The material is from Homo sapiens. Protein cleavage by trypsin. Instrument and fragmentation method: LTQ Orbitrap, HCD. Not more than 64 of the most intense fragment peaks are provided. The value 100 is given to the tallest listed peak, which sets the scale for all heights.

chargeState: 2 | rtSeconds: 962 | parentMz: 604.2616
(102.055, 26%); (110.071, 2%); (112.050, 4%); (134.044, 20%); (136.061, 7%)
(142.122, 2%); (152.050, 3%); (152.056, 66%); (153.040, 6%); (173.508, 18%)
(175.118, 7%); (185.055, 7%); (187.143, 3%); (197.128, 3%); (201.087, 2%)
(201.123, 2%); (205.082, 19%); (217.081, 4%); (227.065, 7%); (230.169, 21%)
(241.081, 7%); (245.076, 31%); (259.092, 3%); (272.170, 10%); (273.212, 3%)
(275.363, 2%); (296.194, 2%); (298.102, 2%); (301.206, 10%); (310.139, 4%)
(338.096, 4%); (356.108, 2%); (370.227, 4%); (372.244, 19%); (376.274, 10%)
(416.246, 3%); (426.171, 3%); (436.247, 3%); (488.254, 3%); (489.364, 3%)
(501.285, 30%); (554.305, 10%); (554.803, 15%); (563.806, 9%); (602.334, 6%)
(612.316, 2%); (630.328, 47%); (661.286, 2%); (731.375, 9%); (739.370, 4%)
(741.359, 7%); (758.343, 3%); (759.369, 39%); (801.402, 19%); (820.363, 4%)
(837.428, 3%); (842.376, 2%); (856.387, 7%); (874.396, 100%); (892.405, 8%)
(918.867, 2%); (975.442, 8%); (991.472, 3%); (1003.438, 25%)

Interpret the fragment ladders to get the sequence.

Charge 2+ and m/z 604.2616 put the neutral mass of the precursor at 1206.509 Da.

b ions in order from the N-terminus, measured from a proton (1.007):
b1 301.206: +300.199 = A with the terminal +229.16
b2 372.244: +71.038 = A
b3 501.285: +129.041 = E
b4 630.328: +129.043 = E
b5 759.369: +129.041 = E
b6 874.396: +115.027 = D
b7 1003.438: +129.042 = E
Subtract the last b ion from the whole peptide (MH+, less water): 186.07 = maybe W, or A + D, or E + G; order not shown

The steps fix [+229.1629]-AAEEEDE(186.07 Da), where a mass stands for residues that they leave open.

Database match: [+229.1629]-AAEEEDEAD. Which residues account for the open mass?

186.07 = AD (calculated 186.064)
Whole peptide: calculated 1206.509 Da, measured 1206.509.

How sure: 99%
Identified fragments:
102.055: imm(E)
134.044: y1
201.087: int AE
205.082: y2
217.081: int ED-CO
227.065: int ED-H2O
230.169: intact tag
241.081: int EE-H2O
245.076: int ED
259.092: int EE
273.212: a1
301.206: b1
372.244: b2
501.285: b3
602.334: a4
612.316: b4-H2O
630.328: b4
731.375: a5
741.359: b5-H2O
759.369: b5
856.387: b6-H2O
874.396: b6
975.442: a7
1003.438: b7